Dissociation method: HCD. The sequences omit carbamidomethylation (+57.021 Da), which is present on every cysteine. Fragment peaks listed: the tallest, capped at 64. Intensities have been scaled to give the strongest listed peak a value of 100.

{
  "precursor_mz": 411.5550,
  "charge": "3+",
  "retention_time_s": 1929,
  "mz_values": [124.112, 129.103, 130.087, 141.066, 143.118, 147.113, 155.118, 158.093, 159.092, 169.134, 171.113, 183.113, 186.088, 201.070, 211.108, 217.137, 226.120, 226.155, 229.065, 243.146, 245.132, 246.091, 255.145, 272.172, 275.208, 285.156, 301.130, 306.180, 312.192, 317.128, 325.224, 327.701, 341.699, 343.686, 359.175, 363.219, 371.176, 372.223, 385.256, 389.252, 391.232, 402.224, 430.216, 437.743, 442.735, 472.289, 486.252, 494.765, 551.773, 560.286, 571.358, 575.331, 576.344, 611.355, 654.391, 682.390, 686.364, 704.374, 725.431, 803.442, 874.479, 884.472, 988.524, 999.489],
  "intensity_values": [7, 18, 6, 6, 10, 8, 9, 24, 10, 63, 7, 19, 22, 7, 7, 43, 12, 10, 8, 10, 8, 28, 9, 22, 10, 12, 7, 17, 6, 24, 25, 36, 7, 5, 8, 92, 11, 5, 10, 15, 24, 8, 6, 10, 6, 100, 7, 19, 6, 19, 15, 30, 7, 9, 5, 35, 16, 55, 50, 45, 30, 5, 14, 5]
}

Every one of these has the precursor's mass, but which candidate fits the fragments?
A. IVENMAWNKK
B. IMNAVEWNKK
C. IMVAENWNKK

B. The b and y ion matches total 5 for A, 15 for B and 8 for C.

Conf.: firm, 99%
Peak identities:
ion	m/z
y1-H2O	129.103
y1-NH3	130.087
y1	147.113
imm(W)	159.092
a2	217.137
b2	245.132
y2	275.208
int NAV	285.156
int MNA	317.128
y5-H2O++	343.686
b3	359.175
y3-NH3	372.223
y3	389.252
y6++	402.224
b4	430.216
y7++	437.743
y8-NH3++	486.252
y8++	494.765
y9-NH3++	551.773
y9++	560.286
y4	575.331
y5-H2O	686.364
y5	704.374
y6	803.442
y7	874.479
y8	988.524